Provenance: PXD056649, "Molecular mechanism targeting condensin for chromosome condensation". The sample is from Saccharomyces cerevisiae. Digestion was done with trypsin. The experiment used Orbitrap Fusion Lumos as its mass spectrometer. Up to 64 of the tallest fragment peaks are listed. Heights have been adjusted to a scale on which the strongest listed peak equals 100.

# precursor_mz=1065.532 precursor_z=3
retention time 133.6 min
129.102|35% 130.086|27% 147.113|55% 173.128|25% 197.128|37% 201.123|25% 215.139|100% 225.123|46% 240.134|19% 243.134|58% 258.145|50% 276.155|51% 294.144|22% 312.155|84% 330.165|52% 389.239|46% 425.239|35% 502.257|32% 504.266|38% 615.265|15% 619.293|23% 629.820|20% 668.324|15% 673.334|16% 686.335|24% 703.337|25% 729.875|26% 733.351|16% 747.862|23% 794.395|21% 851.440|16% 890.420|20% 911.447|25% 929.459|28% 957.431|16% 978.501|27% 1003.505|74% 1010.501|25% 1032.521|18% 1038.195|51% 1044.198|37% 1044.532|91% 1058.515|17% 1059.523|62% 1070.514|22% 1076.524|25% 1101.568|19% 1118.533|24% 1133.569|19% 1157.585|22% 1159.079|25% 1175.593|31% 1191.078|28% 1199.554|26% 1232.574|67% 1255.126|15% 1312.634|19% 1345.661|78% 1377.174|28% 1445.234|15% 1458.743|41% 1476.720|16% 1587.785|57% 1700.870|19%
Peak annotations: 147.113 y1 +K, 276.155 y2 +E, 389.239 y3 +I, 504.266 y4 +D, 619.293 y5 +D, 890.420 y7 +RD, 1003.505 y8 +I, 502.257 y8²⁺, 1118.533 y9 +D, 1232.574 y10 +N, 1345.661 y11 +I, 673.334 y11²⁺, 1458.743 y12 +I, 729.875 y12²⁺, 1587.785 y13 +E, 794.395 y13²⁺, 1700.870 y14 +I, 1010.501 y17²⁺ +TM[Oxidation]A, 1133.569 y19²⁺ +FV, 1191.078 y20²⁺ +D, 1255.126 y21²⁺ +K, 1476.720 y25²⁺, 243.134 b2 +[Acetyl]-SL, 330.165 b3 +S, 686.335 b6 +INE, 929.459 b8 +KD, 1076.524 b9 +F, 1175.593 b10 +V, 747.862 b13²⁺ +TM[Oxidation]A, 129.102 y1-H2O, 130.086 y1-NH3, 258.145 y2-H2O, 978.501 y17-CH4SO²⁺, 1101.568 y19-CH4SO²⁺, 1159.079 y20-CH4SO²⁺, 225.123 b2-H2O, 312.155 b3-H2O, 425.239 b4-H2O, 668.324 b6-H2O, 911.447 b8-H2O, 1058.515 b9-H2O, 1157.585 b10-H2O, 629.820 b11-H2O²⁺, 703.337 b12-H2O²⁺, 215.139 a2, 1044.198 parent-CH4SO³⁺, 1059.523 parent-H2O³⁺, 173.128 int(LS-CO), 201.123 int(LS), 1044.532 parent-CH4SO³⁺ 13C
Candidates, best first:
  [Acetyl]-SLSINEKDFVTM[Oxidation]AIEIINDIRDDDIEK (confidence 0.90)
Theoretical neutral mass: 3193.5700 Da | Bond coverage: 20 of 26 | Protein's organism: Saccharomyces cerevisiae | Order taken from the database: S1-L2, I4-E6, T11-A13, R21-D22